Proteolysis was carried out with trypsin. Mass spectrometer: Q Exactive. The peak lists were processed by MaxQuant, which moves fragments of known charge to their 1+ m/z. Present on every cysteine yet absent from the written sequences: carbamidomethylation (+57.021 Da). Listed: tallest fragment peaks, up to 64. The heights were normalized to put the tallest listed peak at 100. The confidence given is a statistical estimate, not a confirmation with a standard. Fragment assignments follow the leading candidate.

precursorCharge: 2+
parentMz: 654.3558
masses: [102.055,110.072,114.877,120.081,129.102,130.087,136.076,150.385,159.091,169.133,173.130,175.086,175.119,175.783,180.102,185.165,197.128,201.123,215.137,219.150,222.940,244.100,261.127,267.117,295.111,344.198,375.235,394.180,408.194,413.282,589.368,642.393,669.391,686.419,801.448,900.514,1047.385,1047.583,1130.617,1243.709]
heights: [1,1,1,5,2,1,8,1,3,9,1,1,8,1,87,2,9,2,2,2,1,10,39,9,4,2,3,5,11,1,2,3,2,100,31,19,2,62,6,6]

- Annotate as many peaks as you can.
  120.081,imm F
173.130,TV-CO internal
175.119,y1
197.128,b2-CH4SO
201.123,TV internal
215.137,TL internal
261.127,b2
267.117,M(+15.99)F-CO internal
295.111,M(+15.99)F internal
344.198,b3-CH4SO
375.235,y3
394.180,M(+15.99)FV internal
408.194,b3
589.368,y5
669.391,y6-NH3
686.419,y6
801.448,y7
900.514,y8
1047.583,y9
1130.617,y10-CH4SO

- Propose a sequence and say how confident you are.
  IM(+15.99)FVDPTLTVR (confidence 99%)

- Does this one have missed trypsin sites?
  Count: 0.

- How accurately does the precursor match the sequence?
  The error is +1.2 ppm relative to the theoretical m/z of 654.3550.

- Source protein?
  Ag1 (agr1, F1Q8B0), residues 115 to 125.